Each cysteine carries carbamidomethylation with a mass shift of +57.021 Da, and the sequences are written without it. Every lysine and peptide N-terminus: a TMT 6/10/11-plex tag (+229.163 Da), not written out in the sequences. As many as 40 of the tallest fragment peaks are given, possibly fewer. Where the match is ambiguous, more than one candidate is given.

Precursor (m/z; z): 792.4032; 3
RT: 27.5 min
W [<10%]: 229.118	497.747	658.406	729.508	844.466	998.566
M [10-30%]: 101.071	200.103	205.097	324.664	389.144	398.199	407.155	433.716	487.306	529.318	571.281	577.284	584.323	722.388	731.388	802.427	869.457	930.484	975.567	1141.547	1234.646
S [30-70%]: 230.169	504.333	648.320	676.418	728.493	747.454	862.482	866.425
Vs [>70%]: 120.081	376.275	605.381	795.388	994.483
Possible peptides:
1) EM(+15.99)AAFAQFGSDLDAATQK [0.99]
Formula: C98[13C]8H165N23[15N]2O34S
Calculated mass: 2374.1881 Da
Precursor mass error: -0.1 ppm
Share of listed intensity explained: 81%
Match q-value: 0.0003
Species: Qipengyuania flava
Residues whose order the peaks leave open: E1-A3, G9-D11
Peak assignments:
101.071 imm(Q)
120.081 imm(F)
200.103 AQ internal
205.097 FG internal
229.118 DL internal
230.169 tag ion
376.275 y_1
407.155 FGSD internal
487.306 y_2-NH3
504.333 y_2
577.284 b_3
584.323 b_4-CH4SO
605.381 y_3
648.320 b_4
658.406 y_4-H2O
676.418 y_4
731.388 b_5-CH4SO
747.454 y_5
795.388 b_5
802.427 b_6-CH4SO
844.466 y_6-H2O
862.482 y_6
866.425 b_6
930.484 b_7-CH4SO
975.567 y_7
994.483 b_7
1141.547 b_8
1234.646 y_10

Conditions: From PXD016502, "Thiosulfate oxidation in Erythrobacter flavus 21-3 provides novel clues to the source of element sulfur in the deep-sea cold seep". Origin (species): Qipengyuania flava. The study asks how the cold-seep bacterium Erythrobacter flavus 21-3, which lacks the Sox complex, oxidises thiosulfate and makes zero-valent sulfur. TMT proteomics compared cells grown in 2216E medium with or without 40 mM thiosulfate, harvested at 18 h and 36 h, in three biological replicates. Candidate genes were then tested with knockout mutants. Sample details: strain: 21-3; genome: CP032228; material: cells; genotype: wild type; medium: 2216E marine broth in artificial seawater. Peptides were produced with trypsin as the protease. These are HCD spectra acquired on Q Exactive Plus.